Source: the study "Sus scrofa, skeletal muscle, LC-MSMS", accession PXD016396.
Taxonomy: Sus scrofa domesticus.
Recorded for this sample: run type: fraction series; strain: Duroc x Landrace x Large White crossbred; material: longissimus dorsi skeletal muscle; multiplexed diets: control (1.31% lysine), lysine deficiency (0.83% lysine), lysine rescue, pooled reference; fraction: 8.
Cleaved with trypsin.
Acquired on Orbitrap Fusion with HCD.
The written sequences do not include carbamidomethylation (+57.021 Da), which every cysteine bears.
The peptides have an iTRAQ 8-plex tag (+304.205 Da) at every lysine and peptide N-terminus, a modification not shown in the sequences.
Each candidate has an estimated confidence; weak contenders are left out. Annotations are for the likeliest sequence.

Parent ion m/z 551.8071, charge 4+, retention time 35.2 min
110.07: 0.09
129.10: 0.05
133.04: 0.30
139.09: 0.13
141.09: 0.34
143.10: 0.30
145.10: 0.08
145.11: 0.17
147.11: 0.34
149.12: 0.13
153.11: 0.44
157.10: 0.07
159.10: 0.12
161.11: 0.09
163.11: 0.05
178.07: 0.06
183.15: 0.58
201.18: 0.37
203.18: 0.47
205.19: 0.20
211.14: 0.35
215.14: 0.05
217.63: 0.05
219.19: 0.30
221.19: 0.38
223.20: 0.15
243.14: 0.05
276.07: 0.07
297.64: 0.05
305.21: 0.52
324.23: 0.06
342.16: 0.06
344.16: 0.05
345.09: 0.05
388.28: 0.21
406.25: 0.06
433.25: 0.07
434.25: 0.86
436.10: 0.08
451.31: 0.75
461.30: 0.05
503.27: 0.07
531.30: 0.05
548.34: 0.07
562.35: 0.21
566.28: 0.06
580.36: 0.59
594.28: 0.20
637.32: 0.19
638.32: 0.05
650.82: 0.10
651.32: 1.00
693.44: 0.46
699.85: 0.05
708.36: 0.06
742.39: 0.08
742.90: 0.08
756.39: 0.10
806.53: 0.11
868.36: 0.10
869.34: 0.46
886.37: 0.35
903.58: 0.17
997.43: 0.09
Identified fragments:
133.04,imm C(cam)
324.23,internal PLL
406.25,a1+
434.25,b1+
451.31,y1+
562.35,y2-H2O+
580.36,y2+
594.28,b2+
651.32,b5++
693.44,y3+
699.85,b6++
708.36,internal CDK
756.39,b7++
806.53,y4+
869.34,b4+
903.58,y5+
Candidate: ECCDKPLLEK [99%]
Modifications: only the fixed ones
Calculated mass: 2203.2109 Da
Intensity explained: 41%
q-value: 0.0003
Neutral mass: 2203.199 Da